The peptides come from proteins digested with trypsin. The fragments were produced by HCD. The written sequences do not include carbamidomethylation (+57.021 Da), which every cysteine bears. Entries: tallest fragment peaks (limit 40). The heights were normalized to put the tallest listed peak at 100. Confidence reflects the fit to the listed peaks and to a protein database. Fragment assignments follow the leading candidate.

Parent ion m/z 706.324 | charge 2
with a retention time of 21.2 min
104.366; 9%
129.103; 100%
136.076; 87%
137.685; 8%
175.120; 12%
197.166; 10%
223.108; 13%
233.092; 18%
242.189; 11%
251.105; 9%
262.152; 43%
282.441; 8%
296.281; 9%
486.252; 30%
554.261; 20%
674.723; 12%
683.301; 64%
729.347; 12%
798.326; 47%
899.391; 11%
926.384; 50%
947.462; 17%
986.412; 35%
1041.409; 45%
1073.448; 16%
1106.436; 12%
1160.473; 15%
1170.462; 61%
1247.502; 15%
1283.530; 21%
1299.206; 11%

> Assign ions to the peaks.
{"y1": 175.12, "y2": 262.15, "y4": 554.26, "y5": 683.30, "y6": 798.33, "y7": 926.38, "y8": 1041.41, "y9": 1170.46, "y10": 1283.53, "b2": 242.19, "b4": 486.25, "b6": 729.35, "imm. Y": 136.08}

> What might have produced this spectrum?
KLEDQN(deam)EYESR (0.99)